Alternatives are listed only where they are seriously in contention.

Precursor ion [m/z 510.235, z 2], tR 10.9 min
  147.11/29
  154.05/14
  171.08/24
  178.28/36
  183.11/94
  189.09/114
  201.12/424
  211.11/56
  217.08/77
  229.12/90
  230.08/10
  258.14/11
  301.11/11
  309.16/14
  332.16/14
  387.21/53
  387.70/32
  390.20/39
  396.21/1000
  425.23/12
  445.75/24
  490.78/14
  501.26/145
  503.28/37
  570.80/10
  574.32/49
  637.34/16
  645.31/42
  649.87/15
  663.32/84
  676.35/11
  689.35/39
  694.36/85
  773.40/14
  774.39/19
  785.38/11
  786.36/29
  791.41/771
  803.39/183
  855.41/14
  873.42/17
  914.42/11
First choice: SENDALNEK (prob. 99%)
PTMs: none
Monoisotopic mass: 1018.4567 Da
Matched intensity: 17%
Bonds covered: 6 of 8
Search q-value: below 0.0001
From protein: Microtubule-associated tumor suppressor 1 (MTUS1, Q9ULD2)
Location: 1104-1112
Species: Homo sapiens
Annotated peaks: y1 147.11, y3 390.20, y4 503.28, y5 574.32, y6 689.35, y7 803.39, b2 217.08, y2-H2O 258.14, y7-H2O 785.38, y7-NH3 786.36, y8-H2O 914.42, a2 189.09
Probable co-eluting peptide: EVPGNRGYK [z=2] - b2 229.12, y5 637.34, y6 694.36, y7 791.41, b8 873.42

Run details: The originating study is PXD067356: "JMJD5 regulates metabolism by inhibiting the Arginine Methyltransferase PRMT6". The study's record names Homo sapiens and Mus musculus. Experimental condition: genotype: JMJD5 catalytically dead mutant. The peptides result from digestion with trypsin. Note that the data were acquired on Orbitrap Fusion Lumos with HCD fragmentation.